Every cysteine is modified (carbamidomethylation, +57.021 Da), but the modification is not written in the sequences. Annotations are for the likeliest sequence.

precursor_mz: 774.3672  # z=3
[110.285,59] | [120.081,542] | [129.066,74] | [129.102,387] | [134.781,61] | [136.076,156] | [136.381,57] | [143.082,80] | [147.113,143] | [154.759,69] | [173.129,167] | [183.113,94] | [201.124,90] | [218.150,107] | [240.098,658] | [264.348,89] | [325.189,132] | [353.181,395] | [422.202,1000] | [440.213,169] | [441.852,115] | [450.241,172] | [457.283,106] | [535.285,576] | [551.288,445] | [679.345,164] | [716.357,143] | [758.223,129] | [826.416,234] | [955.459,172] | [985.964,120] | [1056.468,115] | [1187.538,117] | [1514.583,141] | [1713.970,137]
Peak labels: [(120.08, "imm F"), (129.10, "y1-H2O"), (136.08, "imm Y"), (147.11, "y1"), (201.12, "y2-NH3"), (218.15, "y2"), (240.10, "b2"), (325.19, "a3"), (353.18, "b3"), (422.20, "b4-H2O"), (440.21, "b4"), (450.24, "y4"), (535.29, "b5-H2O"), (551.29, "y5"), (679.35, "y6"), (716.36, "b6"), (826.42, "y7"), (955.46, "y8")]
Plausible peptides:
* (pyro)-QQLSLYMDKFEEFQTTMAK | very strong
Chemical formula: C104H157N23O33S2; Precursor error: +1.8 ppm; Intensity explained: 77%; Protein's organism: Homo sapiens; Measured neutral mass: 2320.080 Da

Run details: The sample analysed here came from Homo sapiens. The digesting enzyme was trypsin. Note that fragmentation was by HCD.